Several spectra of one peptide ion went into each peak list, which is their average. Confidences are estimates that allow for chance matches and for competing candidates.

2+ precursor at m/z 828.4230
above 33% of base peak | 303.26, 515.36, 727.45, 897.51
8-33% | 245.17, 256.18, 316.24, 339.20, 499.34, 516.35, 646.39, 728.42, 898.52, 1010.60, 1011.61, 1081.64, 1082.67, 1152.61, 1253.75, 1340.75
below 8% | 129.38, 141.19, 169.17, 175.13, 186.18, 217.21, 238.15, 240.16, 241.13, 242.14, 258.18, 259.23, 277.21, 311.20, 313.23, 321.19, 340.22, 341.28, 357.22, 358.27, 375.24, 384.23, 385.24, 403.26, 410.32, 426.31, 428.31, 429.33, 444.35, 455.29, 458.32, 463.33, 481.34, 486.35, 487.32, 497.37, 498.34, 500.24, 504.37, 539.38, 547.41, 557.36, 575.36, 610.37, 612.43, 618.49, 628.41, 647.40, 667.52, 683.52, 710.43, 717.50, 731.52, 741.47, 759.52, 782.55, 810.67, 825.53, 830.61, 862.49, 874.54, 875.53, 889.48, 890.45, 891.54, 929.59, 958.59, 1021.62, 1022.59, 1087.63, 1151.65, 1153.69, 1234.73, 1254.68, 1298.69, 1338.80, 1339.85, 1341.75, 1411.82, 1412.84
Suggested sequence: FPASTAAIAVPDPDGAR (99%)
PTMs: none | Molecular formula: C73H114N20O24 | Share of listed intensity explained: 68% | Bonds covered: 12 of 16 | Residues whose order the peaks leave open: F1-P2, P11-D12, P13-D14, G15-A16
Assignments: {"y1": 175.13, "a2": 217.21, "b2": 245.17, "y3": 303.26, "b3": 316.24, "a4": 375.24, "b4-H2O": 385.24, "b4": 403.26, "b5-H2O": 486.35, "y5-NH3": 498.34, "b5": 504.37, "y5": 515.36, "y5 iso1": 516.35, "a6": 547.41, "b6-H2O": 557.36, "b6": 575.36, "y6-H2O": 612.43, "b7-H2O": 628.41, "b7": 646.39, "b7 iso1": 647.40, "y7-NH3": 710.43, "y7": 727.45, "y7 iso1": 728.42, "a8": 731.52, "b8-H2O": 741.47, "b8": 759.52, "b9": 830.61, "y9": 897.51, "y9 iso1": 898.52, "b10": 929.59, "y10": 1010.60, "y10 iso1": 1011.61, "y11": 1081.64, "y11 iso1": 1082.67, "y12": 1152.61, "y12 iso1": 1153.69, "y13": 1253.75, "y13 iso1": 1254.68, "y14": 1340.75, "y14 iso1": 1341.75, "y15": 1411.82, "y15 iso1": 1412.84}

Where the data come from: Sample organism: Zea mays. How were the ions fragmented? By HCD. MS2 resolution: low (0.5 m/z tolerance).